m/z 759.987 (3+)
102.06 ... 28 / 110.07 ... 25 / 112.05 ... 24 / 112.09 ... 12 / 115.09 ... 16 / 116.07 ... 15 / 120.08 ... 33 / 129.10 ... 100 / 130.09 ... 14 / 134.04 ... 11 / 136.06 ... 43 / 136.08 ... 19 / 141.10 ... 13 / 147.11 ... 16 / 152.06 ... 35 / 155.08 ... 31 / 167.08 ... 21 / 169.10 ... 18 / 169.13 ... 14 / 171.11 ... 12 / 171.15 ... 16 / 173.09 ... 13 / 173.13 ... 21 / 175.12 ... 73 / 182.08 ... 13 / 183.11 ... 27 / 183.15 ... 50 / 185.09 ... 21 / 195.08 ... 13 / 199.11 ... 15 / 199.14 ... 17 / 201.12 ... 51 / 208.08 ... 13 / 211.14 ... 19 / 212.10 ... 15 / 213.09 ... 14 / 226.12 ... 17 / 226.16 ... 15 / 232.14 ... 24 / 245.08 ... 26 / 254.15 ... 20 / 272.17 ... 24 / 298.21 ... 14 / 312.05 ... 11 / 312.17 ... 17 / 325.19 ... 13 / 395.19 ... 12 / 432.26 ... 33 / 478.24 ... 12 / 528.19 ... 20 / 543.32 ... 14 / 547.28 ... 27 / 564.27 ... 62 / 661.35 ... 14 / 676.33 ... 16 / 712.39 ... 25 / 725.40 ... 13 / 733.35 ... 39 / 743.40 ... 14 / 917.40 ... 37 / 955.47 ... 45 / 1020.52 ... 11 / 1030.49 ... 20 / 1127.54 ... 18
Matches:
- KVTVDIS(+79.97)DDPIS(+79.97)DGEDTVGR (0.95)
Calculated monoisotopic mass: 2276.9451 Da
Explained intensity: 32%
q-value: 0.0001
From protein: Myb transcription factor (NCU02315, V5ILL9)
Residues: 202-221
Measured neutral mass: 2276.939 Da
Peak identities:
m/z 175.12: y1
m/z 232.14: y2
m/z 432.26: y4
m/z 547.28: y5
m/z 676.33: y6
m/z 733.35: y7
m/z 543.32: b5
m/z 917.40: y9-H3PO4
m/z 1030.49: y10-H3PO4
m/z 1127.54: y11-H3PO4
m/z 564.27: y11-H3PO4^2
m/z 211.14: b2-NH3
m/z 955.47: b9-H3PO4
m/z 478.24: b9-H3PO4^2
m/z 102.06: Imm-E
m/z 112.09: Imm-R-NH3

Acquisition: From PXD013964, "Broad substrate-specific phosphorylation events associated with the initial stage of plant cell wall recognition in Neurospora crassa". Species: Neurospora crassa. Experimental condition: strain: FGSC 2489; genotype: wild type; medium: Vogel's salts, pre-grown on 2% sucrose; treatment: D-galacturonic acid + L-rhamnose; dose: 1 mM each; time: 2 minute; extract: IMAC phosphopeptide enrichment. For digestion, trypsin was used. The instrument was Q Exactive.